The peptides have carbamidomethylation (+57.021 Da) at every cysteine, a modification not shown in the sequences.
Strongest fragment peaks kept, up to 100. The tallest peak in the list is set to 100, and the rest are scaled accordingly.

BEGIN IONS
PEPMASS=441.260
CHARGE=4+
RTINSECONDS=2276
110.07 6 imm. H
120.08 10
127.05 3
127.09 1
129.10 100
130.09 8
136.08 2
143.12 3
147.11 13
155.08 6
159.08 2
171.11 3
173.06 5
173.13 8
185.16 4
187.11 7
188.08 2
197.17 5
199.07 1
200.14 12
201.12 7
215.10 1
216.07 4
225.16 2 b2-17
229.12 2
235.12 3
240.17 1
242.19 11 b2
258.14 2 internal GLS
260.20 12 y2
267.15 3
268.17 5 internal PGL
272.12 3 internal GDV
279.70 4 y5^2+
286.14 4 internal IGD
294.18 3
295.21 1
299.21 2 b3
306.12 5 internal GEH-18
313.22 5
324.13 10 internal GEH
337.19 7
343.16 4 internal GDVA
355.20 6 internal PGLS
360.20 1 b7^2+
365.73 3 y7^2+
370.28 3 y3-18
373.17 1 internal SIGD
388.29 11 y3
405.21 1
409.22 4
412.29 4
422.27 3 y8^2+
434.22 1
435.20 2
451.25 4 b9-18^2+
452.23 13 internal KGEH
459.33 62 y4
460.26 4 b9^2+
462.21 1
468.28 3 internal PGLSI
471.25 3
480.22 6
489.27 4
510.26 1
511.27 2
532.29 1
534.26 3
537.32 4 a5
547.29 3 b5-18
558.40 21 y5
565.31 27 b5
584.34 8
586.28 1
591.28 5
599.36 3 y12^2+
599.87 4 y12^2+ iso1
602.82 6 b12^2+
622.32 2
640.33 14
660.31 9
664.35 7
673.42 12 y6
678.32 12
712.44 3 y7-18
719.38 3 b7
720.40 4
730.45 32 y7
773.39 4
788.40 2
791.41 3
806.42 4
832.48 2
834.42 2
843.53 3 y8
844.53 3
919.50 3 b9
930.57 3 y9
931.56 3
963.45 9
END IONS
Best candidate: IKGEHPGLSIGDVAKKL [98%]
Mods: none | Formula: C79H136N22O23 | Theoretical neutral mass: 1761.0149 Da | Measured neutral mass: 1761.011 Da | Order taken from the database: I1-K2, E4-H5, P6-G7, K16-L17

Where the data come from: Biological source: Homo sapiens. Which fragmentation method? HCD.